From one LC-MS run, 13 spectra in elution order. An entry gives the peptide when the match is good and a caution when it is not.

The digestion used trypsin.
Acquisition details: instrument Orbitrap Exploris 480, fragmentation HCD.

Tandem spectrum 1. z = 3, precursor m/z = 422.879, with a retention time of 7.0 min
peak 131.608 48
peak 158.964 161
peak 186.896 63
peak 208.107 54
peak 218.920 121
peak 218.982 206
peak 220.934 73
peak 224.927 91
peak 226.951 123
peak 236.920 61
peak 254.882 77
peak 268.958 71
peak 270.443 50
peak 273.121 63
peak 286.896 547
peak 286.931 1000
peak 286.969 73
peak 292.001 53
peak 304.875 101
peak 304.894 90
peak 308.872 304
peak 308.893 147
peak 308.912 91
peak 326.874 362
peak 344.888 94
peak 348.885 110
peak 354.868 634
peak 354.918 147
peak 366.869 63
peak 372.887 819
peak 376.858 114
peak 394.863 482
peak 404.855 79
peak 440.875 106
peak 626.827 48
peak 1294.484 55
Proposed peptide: no reliable match

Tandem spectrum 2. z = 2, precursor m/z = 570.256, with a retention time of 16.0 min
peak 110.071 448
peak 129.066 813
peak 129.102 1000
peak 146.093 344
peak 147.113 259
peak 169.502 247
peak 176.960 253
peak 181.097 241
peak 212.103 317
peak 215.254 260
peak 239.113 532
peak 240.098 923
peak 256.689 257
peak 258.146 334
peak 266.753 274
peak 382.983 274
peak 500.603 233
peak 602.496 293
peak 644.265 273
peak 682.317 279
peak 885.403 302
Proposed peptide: unassigned

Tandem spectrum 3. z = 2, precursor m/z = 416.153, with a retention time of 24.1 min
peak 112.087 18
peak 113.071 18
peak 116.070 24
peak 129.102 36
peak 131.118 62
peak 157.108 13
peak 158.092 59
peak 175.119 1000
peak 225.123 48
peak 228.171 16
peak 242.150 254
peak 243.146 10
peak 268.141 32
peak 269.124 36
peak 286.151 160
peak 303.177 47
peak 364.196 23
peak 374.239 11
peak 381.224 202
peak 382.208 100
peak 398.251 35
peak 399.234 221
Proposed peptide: unidentified

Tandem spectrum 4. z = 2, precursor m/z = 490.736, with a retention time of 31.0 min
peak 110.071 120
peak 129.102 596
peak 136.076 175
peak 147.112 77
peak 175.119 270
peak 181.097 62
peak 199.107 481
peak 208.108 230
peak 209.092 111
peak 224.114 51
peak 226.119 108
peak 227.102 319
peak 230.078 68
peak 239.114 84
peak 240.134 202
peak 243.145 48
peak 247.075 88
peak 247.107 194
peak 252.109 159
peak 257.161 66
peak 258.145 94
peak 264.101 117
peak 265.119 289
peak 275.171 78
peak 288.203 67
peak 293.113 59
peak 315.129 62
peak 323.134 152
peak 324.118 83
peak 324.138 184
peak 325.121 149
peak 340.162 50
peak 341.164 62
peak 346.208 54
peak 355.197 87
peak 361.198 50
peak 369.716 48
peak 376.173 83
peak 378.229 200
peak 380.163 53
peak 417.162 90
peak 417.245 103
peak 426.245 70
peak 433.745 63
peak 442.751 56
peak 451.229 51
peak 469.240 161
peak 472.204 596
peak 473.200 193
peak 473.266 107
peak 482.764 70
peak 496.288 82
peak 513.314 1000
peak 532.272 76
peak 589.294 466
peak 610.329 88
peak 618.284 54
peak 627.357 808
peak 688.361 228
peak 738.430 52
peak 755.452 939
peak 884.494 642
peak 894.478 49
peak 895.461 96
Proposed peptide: EYVGDAAQK, probability 90%
Bond coverage: 7 of 8
Fragment assignments:
| m/z | ion |
|---|---|
| 129.10 | y1-H2O |
| 136.08 | imm Y |
| 147.11 | y1 |
| 257.16 | y2-H2O |
| 258.15 | y2-NH3 |
| 265.12 | a2 |
| 275.17 | y2 |
| 293.11 | b2 |
| 346.21 | y3 |
| 417.25 | y4 |
| 532.27 | y5 |
| 589.29 | y6 |
| 688.36 | y7 |

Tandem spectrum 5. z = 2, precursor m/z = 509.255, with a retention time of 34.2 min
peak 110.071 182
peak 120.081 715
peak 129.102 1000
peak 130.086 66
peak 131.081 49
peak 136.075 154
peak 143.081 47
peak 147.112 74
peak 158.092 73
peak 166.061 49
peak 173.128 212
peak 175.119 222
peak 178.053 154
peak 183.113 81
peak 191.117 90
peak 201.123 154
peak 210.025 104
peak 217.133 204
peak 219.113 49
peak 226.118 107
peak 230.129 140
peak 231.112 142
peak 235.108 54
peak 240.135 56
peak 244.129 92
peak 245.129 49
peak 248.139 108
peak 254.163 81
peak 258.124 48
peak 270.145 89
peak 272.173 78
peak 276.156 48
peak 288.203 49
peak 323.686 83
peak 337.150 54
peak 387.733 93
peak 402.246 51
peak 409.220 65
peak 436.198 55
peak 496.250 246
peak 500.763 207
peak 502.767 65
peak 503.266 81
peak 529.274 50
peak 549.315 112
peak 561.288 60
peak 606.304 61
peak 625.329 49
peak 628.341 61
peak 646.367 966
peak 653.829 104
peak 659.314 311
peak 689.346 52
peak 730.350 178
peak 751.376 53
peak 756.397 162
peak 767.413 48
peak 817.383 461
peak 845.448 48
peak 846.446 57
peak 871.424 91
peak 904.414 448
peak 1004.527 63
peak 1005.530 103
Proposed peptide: LSSAYSAYR, probability 99%
Bond coverage: 7 of 8 | From protein: Uncharacterized protein (LOC100820626, I1KVT5) | Location: 37-45
Fragment assignments:
| m/z | ion |
|---|---|
| 136.08 | imm Y |
| 158.09 | y1-NH3 |
| 173.13 | a2 |
| 175.12 | y1 |
| 183.11 | b2-H2O |
| 201.12 | b2 |
| 270.15 | b3-H2O |
| 409.22 | y3 |
| 496.25 | y4 |
| 659.31 | y5 |
| 730.35 | y6 |
| 817.38 | y7 |
| 904.41 | y8 |

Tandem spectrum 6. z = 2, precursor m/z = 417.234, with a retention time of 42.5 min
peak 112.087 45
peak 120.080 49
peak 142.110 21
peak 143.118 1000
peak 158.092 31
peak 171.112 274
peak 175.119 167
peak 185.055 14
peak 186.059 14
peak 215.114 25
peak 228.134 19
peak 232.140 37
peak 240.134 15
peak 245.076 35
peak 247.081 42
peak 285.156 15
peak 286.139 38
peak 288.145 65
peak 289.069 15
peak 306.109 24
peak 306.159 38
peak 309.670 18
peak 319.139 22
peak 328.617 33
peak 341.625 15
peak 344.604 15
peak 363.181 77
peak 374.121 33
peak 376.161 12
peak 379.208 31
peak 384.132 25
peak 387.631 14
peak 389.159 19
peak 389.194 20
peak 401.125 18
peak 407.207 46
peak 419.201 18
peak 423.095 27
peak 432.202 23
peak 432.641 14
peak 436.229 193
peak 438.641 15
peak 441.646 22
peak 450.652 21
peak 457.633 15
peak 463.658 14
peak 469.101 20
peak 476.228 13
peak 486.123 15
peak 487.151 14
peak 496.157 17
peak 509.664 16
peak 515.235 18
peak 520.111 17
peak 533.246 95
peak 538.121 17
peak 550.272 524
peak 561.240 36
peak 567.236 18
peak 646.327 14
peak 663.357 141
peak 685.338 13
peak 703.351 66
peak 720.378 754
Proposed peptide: IGINGFGR, probability 99%
Bond coverage: 7 of 7
Fragment assignments:
| m/z | ion |
|---|---|
| 112.09 | imm R-NH3 |
| 120.08 | imm F |
| 143.12 | a2 |
| 158.09 | y1-NH3 |
| 171.11 | b2 |
| 175.12 | y1 |
| 215.11 | y2-NH3 |
| 228.13 | internal IN |
| 232.14 | y2 |
| 285.16 | internal GIN |
| 319.14 | internal NGF |
| 376.16 | internal NGFG |
| 379.21 | y3 |
| 419.20 | y4-NH3 |
| 436.23 | y4 |
| 533.25 | y5-NH3 |
| 550.27 | y5 |
| 646.33 | y6-NH3 |
| 663.36 | y6 |
| 703.35 | y7-NH3 |
| 720.38 | y7 |

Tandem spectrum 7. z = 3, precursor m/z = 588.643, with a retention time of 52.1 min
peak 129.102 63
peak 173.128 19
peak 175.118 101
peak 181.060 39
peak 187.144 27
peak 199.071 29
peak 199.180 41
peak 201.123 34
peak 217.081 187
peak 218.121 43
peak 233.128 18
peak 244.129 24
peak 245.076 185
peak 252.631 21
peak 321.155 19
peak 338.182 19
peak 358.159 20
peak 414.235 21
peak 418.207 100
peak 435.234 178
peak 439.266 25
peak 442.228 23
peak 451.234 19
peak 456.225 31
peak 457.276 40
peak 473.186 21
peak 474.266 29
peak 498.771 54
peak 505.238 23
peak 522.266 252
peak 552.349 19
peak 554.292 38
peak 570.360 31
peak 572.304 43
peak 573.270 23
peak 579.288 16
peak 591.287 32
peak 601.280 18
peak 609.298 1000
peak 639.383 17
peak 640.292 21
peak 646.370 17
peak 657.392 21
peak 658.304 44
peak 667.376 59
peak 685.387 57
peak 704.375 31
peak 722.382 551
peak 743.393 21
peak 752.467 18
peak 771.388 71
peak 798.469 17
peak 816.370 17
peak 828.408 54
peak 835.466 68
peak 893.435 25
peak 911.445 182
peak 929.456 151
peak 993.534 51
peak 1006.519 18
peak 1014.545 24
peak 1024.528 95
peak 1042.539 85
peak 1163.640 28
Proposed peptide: LHHSTQPQILSSM[Oxidation]LR, probability 80%
Fragment assignments:
| m/z | ion |
|---|---|
| 173.13 | internal LS-CO |
| 175.12 | y1 |
| 201.12 | internal LS |
| 218.12 | y3^2+ |
| 252.63 | y4-H2O^2+ |
| 418.21 | y3-NH3 |
| 435.23 | y3 |
| 456.23 | b8-H2O^2+ |
| 505.24 | y4-NH3 |
| 522.27 | y4 |
| 591.29 | y5-H2O |
| 609.30 | y5 |
| 704.38 | y6-H2O |
| 722.38 | y6 |
| 835.47 | y7 |
| 911.45 | b8-H2O |
| 929.46 | b8 |
| 1014.55 | a9 |
| 1024.53 | b9-H2O |
| 1042.54 | b9 |

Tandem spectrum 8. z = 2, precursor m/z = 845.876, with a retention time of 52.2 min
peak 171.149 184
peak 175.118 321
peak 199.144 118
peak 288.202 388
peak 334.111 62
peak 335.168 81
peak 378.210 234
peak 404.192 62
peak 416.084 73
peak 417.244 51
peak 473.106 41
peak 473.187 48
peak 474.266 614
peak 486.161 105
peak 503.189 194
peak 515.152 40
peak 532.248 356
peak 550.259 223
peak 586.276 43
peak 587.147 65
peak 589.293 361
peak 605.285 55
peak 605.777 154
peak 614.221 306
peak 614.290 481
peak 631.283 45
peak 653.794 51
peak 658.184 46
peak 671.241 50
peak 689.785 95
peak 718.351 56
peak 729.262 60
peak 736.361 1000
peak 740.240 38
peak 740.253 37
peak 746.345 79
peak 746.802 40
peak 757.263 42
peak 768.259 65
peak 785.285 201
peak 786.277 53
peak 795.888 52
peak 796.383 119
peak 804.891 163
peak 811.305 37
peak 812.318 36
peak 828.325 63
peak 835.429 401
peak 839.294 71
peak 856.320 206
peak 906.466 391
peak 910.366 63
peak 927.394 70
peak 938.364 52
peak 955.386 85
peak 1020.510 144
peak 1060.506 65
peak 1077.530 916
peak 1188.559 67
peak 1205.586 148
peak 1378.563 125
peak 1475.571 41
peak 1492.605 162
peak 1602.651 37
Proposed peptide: unassigned

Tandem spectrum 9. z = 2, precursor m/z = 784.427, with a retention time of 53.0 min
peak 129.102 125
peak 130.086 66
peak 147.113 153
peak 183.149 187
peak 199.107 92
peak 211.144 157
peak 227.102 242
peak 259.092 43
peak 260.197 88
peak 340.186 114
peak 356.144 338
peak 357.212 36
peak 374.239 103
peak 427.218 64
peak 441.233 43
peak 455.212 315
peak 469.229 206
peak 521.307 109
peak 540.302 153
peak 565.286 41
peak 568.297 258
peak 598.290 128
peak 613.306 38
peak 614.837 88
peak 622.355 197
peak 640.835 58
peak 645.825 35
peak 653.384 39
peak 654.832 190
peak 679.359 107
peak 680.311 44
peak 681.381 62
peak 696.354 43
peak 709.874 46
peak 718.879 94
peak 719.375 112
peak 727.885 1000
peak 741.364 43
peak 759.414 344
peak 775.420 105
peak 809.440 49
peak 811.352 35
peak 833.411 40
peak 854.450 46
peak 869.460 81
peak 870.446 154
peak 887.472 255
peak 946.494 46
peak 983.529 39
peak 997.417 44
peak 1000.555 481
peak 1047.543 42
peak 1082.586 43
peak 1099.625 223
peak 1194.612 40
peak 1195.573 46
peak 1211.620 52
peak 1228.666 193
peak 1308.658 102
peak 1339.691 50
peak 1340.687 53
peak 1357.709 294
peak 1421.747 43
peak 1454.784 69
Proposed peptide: no peptide assigned

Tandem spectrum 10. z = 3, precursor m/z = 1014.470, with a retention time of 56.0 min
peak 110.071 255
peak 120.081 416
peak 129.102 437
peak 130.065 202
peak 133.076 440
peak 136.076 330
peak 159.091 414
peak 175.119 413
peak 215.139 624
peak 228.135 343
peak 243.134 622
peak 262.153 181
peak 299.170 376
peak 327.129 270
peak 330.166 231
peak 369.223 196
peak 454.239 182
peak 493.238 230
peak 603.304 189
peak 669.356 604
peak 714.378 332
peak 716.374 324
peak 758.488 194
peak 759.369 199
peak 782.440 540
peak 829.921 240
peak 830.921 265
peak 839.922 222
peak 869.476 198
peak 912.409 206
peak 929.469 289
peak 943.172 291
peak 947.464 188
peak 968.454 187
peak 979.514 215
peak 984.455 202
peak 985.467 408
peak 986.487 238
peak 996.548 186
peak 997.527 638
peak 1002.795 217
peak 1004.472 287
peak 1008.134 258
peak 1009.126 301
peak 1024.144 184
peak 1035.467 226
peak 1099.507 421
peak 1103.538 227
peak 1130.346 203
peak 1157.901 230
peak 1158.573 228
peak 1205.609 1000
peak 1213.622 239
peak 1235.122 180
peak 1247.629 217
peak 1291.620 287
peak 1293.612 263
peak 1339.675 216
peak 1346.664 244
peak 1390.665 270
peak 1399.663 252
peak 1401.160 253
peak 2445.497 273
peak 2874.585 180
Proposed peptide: unidentified

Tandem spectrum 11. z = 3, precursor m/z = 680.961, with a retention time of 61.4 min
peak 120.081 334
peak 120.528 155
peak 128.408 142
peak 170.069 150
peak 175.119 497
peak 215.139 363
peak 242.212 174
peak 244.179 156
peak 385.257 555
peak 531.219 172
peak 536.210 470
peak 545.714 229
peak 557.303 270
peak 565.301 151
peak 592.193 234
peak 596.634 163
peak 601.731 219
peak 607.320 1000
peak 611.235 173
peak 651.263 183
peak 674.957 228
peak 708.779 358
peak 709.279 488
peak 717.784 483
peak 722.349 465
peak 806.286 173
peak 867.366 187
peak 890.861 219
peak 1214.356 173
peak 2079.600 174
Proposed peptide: unknown

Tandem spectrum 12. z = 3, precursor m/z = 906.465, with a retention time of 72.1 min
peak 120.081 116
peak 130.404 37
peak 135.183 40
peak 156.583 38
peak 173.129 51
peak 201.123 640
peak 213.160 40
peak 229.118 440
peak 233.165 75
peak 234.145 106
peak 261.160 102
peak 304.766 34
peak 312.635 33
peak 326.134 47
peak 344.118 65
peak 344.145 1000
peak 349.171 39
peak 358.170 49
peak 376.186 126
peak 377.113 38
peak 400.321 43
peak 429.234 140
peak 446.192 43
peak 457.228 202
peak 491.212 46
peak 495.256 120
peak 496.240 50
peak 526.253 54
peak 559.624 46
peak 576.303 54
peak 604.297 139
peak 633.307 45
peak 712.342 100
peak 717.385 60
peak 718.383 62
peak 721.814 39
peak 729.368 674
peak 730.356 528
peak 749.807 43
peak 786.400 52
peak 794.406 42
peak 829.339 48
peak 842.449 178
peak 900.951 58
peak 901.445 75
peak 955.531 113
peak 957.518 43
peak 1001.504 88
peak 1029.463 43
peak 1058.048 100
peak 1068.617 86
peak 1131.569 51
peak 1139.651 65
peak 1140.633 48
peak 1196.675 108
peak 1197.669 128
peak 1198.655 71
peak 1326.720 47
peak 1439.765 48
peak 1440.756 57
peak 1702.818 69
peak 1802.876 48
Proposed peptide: DLDIFLSIVDM[Oxidation]NEGALLLPHFNSK, probability 99%
Bond coverage: 15 of 23
Fragment assignments:
| m/z | ion |
|---|---|
| 120.08 | imm F |
| 201.12 | a2 |
| 213.16 | internal IV |
| 229.12 | b2 |
| 233.17 | internal IF-CO |
| 234.15 | y2 |
| 261.16 | internal IF |
| 326.13 | b3-H2O |
| 344.15 | b3 |
| 376.19 | internal DIF |
| 377.11 | internal DM[Oxidation]N |
| 429.23 | a4 |
| 457.23 | b4 |
| 495.26 | y4 |
| 576.30 | a5 |
| 604.30 | b5 |
| 712.34 | y6-NH3 |
| 717.39 | b6 |
| 729.37 | y6 |
| 786.40 | b7-H2O |
| 842.45 | y7 |
| 900.95 | y16^2+ |
| 901.45 | y16^2+ isotope |
| 955.53 | y8 |
| 1068.62 | y9 |
| 1139.65 | y10 |
| 1196.68 | y11 |
| 1197.67 | y11 isotope |
| 1439.77 | y13 |

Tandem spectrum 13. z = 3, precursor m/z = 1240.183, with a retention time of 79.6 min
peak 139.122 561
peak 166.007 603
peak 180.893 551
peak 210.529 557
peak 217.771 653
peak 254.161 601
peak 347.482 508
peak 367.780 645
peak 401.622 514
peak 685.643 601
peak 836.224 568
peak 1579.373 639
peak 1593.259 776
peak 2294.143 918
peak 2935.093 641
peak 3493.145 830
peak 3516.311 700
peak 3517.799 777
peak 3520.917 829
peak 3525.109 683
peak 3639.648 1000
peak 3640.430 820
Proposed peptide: no reliable match